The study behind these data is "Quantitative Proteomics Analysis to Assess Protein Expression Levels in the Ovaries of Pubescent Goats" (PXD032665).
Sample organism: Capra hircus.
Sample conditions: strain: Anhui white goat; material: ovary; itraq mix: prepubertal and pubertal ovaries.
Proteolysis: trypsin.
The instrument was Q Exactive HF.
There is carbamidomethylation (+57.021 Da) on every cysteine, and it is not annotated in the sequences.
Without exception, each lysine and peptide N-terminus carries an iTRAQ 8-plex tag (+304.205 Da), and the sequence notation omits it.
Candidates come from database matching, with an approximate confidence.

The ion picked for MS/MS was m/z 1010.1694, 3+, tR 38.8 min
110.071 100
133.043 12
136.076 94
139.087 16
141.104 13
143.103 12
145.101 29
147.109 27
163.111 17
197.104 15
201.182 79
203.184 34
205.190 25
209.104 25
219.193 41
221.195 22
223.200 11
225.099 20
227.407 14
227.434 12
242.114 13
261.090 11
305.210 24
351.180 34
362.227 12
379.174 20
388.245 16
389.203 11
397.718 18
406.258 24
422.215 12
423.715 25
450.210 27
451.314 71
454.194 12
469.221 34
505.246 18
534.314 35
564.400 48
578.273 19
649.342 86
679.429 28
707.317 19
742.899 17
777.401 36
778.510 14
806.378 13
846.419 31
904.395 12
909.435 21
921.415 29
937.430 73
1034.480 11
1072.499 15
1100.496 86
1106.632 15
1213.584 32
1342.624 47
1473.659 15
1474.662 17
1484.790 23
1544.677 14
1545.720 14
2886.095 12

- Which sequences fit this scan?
  1. TQDQCYIEMAPGSHAQEVDIK (confidence 0.99)

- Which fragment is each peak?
  m/z 451.314: y(1)
m/z 564.400: y(2)
m/z 679.429: y(3)
m/z 1106.632: y(7)
m/z 1484.790: y(11)
m/z 742.899: y(11)++
m/z 406.258: b(1)
m/z 534.314: b(2)
m/z 649.342: b(3)
m/z 777.401: b(4)
m/z 937.430: b(5)
m/z 1100.496: b(6)
m/z 1213.584: b(7)
m/z 1342.624: b(8)
m/z 1473.659: b(9)
m/z 1544.677: b(10)
m/z 909.435: a(5)
m/z 1072.499: a(6)
m/z 197.104: internal SH-CO
m/z 209.104: internal HA
m/z 225.099: internal SH
m/z 242.114: internal PGS
m/z 261.090: internal EM
m/z 379.174: internal PGSH
m/z 450.210: internal PGSHA
m/z 110.071: imm(H)
m/z 133.043: imm(C(cam))
m/z 136.076: imm(Y)
m/z 305.210: tag ion
m/z 1474.662: b(9) isotope

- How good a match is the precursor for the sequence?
  The theoretical m/z is 1010.1703, which gives an error of -0.9 ppm.

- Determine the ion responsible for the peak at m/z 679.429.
  m/z 679.429 is labelled y(3), which refers to the last 3 residues (DIK), charge 1+.

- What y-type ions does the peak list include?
  y1, y2, y3, y7 and y11.

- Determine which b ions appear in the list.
  b1, b2, b3, b4, b5, b6, b7, b8, b9 and b10.